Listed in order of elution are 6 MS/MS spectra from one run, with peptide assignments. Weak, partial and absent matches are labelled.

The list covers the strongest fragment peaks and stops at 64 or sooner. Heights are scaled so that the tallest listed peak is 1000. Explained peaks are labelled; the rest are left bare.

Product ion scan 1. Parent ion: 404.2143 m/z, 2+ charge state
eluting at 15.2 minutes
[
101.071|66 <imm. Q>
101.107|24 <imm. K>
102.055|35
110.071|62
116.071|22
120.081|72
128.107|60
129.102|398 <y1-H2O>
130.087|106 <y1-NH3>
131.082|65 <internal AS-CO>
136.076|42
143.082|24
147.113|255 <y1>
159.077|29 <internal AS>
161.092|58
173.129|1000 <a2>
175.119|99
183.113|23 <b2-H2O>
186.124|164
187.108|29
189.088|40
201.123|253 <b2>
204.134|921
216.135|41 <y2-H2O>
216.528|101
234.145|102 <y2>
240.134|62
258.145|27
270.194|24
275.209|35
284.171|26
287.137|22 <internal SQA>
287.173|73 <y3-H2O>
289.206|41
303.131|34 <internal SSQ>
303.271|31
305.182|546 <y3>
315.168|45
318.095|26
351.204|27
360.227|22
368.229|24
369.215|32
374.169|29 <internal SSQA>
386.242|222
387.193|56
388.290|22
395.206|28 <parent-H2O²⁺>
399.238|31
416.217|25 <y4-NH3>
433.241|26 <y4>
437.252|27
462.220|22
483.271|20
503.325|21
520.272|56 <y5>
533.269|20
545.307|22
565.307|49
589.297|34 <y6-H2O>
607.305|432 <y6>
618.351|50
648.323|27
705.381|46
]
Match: SLSSQASK - 0.99
Share of listed intensity explained: 57%
Bond coverage: 6 of 7
Residues whose order the peaks leave open: S1-L2

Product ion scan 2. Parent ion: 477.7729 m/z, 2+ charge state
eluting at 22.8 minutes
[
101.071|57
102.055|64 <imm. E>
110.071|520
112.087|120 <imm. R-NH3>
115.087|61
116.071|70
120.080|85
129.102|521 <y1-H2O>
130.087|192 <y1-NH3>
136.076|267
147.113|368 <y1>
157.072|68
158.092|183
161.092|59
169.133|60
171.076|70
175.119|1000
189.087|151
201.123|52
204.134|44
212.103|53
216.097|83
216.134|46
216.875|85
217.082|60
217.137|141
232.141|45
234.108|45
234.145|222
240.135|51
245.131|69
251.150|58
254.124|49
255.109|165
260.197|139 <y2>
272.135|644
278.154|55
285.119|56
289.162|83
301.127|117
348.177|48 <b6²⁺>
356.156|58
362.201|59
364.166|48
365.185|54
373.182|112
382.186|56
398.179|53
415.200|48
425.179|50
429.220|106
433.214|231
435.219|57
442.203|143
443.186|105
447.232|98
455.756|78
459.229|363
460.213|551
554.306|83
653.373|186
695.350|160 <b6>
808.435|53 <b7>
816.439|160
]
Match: TPRPNELK - 0.80

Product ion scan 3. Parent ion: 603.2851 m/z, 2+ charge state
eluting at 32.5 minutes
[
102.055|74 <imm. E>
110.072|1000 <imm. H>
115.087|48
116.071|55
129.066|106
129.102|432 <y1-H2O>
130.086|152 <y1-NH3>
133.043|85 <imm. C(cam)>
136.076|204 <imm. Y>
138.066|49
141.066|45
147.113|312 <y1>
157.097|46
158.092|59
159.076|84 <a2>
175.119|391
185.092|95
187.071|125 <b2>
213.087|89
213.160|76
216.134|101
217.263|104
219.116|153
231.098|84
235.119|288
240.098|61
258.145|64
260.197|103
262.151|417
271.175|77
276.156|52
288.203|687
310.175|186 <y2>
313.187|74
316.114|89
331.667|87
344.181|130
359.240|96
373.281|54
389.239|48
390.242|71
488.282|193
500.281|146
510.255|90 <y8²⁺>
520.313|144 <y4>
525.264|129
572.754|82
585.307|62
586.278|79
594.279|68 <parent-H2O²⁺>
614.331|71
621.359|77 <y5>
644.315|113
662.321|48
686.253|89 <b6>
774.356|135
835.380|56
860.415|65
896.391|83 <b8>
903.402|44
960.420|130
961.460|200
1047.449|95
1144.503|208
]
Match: GETC(cam)HTPLYK - 0.99
Share of listed intensity explained: 36%
Bond coverage: 5 of 9
Residues whose order the peaks leave open: G1-E2, T3-H5, P7-L8
Likely interfering peptide: HPSKPDPSGEC(cam)NPDLR, 3+, precursor 602.61. Ions: y1 175.119, b2 235.119, y2 288.203, y4 500.281, b6 662.321, y6 774.356, y7 903.402, y8 960.420, y9 1047.449, y10 1144.503

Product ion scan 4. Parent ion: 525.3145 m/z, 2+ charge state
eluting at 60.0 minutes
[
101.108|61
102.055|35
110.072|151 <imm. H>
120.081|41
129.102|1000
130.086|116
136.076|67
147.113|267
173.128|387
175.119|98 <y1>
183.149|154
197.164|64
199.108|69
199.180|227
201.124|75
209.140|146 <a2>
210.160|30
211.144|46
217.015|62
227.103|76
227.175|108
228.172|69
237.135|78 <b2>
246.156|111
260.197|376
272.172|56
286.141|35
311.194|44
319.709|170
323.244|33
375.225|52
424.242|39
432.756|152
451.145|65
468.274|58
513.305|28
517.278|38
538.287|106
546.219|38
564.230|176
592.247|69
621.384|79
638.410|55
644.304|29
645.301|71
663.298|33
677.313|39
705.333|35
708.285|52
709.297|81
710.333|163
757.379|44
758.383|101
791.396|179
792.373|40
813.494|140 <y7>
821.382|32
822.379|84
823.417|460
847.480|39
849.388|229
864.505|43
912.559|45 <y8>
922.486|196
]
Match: HVVQLLQGR - 0.90
Share of listed intensity explained: 9%
Bond coverage: 3 of 8
Residues whose order the peaks leave open: V3-G8
Likely interfering peptide: KVLGDYDIK, 2+, precursor 525.80. Ions: y1 147.113, b2 228.172, y2 260.197, y3 375.225, b5 513.305, y4 538.287, y6 710.333, b7 791.396, y7 823.417, y8 922.486

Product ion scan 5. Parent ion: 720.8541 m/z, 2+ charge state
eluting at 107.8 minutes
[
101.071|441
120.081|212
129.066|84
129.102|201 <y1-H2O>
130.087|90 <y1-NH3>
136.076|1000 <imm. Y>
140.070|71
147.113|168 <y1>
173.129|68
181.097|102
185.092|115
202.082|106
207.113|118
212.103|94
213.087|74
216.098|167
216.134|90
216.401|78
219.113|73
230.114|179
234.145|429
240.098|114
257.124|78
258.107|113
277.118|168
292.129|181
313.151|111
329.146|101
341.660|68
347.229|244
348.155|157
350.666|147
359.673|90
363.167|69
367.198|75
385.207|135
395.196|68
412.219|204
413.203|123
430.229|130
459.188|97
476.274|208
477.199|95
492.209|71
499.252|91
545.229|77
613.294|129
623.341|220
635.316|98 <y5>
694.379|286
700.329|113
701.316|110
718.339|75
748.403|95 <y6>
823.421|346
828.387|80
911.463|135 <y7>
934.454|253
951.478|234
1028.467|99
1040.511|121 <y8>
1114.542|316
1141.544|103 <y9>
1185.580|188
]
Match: ADLTEYLSTHYK - 0.99
Share of listed intensity explained: 20%
Bond coverage: 6 of 11
Residues whose order the peaks leave open: A1-L3, S8-Y11
Likely interfering peptide: QTTVSNSQQAYQEAFEISK, 3+, precursor 720.35. Ions: b2 230.114, y2 234.145, y3 347.229, b4 430.229, y4 476.274, y5 623.341, y6 694.379, b7 718.339, y7 823.421, y8 951.478, y9 1114.542, y10 1185.580

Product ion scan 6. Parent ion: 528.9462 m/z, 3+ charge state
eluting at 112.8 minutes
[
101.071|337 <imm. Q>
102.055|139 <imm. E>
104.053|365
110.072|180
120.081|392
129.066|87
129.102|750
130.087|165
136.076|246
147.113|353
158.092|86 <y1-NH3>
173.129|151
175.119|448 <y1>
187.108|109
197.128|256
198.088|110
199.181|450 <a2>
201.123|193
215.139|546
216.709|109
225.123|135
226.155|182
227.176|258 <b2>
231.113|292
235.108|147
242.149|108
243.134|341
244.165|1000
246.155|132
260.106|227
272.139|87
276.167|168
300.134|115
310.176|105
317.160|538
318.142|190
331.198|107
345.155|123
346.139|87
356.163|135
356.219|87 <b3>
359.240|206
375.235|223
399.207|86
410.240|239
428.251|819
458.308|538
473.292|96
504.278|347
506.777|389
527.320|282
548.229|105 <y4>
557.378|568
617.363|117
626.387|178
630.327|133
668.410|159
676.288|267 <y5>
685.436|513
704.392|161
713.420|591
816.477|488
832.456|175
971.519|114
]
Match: ILEVVNQIQDEER - 0.90
Share of listed intensity explained: 13%
Bond coverage: 5 of 12
Residues whose order the peaks leave open: V4-I8, D10-E12

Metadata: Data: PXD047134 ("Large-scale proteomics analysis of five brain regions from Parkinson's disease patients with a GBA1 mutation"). The analysed material came from Homo sapiens. Recorded for this sample: material: brain tissue; clinical group: idiopathic Parkinson's disease. The peptides come from proteins digested with trypsin. Instrument used: Q Exactive HF. Fragmentation used: HCD.